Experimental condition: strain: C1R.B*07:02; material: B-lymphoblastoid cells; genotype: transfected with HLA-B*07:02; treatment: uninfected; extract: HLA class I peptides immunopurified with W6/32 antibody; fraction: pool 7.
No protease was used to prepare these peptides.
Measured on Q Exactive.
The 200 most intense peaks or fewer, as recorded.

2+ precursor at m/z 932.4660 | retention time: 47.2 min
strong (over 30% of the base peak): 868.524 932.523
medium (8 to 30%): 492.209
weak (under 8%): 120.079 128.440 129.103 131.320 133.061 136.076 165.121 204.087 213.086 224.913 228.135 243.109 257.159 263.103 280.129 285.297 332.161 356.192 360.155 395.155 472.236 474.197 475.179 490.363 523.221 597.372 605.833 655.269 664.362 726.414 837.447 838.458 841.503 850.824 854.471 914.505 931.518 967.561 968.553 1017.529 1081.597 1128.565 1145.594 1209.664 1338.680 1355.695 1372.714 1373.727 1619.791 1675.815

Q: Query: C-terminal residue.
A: N = asparagine.

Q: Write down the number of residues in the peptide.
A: 15 residues in total.

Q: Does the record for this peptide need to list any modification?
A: No, there is none to report.

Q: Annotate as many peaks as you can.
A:
133.06 → y1
280.13 → y2
395.16 → y3
492.21 → y4
655.27 → y5
228.14 → b2
356.19 → b3
597.37 → b5
726.41 → b6
854.47 → b7
967.56 → b8
1081.60 → b9
1209.66 → b10
1372.71 → b11
263.10 → y2-NH3
474.20 → y4-H2O
475.18 → y4-NH3
837.45 → b7-NH3
1355.70 → b11-NH3
213.09 → int PD
243.11 → int NQ
257.16 → int QK
360.16 → int PDF
523.22 → int YPDF
120.08 → immonium F
136.08 → immonium Y
838.46 → b7-NH3 isotope
1373.73 → b11 isotope

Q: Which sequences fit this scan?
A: VQQKLEQLNQYPDFN
Assignment confidence: confident, 99%
Not ruled out: n/a

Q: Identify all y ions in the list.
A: y1, y2, y3, y4 and y5.